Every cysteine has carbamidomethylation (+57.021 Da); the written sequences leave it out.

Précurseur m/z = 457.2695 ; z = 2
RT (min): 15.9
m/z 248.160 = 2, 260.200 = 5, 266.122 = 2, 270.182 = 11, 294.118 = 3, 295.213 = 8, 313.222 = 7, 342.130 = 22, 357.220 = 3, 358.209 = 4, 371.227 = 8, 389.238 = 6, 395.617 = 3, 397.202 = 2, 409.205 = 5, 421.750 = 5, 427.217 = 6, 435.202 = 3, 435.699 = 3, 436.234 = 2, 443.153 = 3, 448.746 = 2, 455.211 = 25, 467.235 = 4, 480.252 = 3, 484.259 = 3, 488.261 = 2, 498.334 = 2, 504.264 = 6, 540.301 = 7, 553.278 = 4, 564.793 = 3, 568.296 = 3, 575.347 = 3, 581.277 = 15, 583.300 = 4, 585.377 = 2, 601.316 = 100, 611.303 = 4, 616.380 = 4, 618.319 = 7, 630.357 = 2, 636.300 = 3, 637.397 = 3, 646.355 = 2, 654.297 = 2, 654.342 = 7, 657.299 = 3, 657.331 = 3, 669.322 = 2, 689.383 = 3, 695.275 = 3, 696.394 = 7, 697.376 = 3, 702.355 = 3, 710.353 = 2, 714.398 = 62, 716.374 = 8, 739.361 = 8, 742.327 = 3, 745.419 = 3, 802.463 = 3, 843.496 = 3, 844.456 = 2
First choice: AKLPDELK
Posterior probability: 0.99
Other candidates: nothing close
Calculated monoisotopic mass: 912.5280 Da
Precursor error: -3.9 ppm
Intensity explained: 59%
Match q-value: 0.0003
Fragment ions:
m/z 248.160 = 2 "n/a", 260.200 = 5 "n/a", 266.122 = 2 "n/a", 270.182 = 11 "n/a", 294.118 = 3 "n/a", 295.213 = 8 "b3-18", 313.222 = 7 "b3", 342.130 = 22 "int. PDE", 357.220 = 3 "n/a", 358.209 = 4 "n/a", 371.227 = 8 "y3-18", 389.238 = 6 "y3", 395.617 = 3 "n/a", 397.202 = 2 "n/a", 409.205 = 5 "n/a", 421.750 = 5 "y7^2", 427.217 = 6 "n/a", 435.202 = 3 "n/a", 435.699 = 3 "n/a", 436.234 = 2 "n/a", 443.153 = 3 "n/a", 448.746 = 2 "n/a", 455.211 = 25 "int. LPDE", 467.235 = 4 "n/a", 480.252 = 3 "n/a", 484.259 = 3 "n/a", 488.261 = 2 "n/a", 498.334 = 2 "n/a", 504.264 = 6 "y4", 540.301 = 7 "n/a", 553.278 = 4 "n/a", 564.793 = 3 "n/a", 568.296 = 3 "n/a", 575.347 = 3 "n/a", 581.277 = 15 "n/a", 583.300 = 4 "y5-18", 585.377 = 2 "n/a", 601.316 = 100 "y5", 611.303 = 4 "n/a", 616.380 = 4 "n/a", 618.319 = 7 "n/a", 630.357 = 2 "n/a", 636.300 = 3 "n/a", 637.397 = 3 "n/a", 646.355 = 2 "n/a", 654.297 = 2 "n/a", 654.342 = 7 "b6", 657.299 = 3 "n/a", 657.331 = 3 "n/a", 669.322 = 2 "n/a", 689.383 = 3 "n/a", 695.275 = 3 "n/a", 696.394 = 7 "y6-18", 697.376 = 3 "y6-17", 702.355 = 3 "n/a", 710.353 = 2 "n/a", 714.398 = 62 "y6", 716.374 = 8 "n/a", 739.361 = 8 "n/a", 742.327 = 3 "n/a", 745.419 = 3 "n/a", 802.463 = 3 "n/a", 843.496 = 3 "n/a", 844.456 = 2 "n/a"

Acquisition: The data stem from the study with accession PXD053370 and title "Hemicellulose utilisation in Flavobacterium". Species: Flavobacterium sp. F52. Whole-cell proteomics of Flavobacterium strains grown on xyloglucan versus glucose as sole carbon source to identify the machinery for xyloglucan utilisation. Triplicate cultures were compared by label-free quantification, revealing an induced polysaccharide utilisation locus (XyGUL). Experimental condition: strain: DSM2064 (UW101); material: whole cells; medium: minimal A medium with xyloglucan. Peptides were generated by digestion with trypsin. The spectra were recorded on Orbitrap Fusion.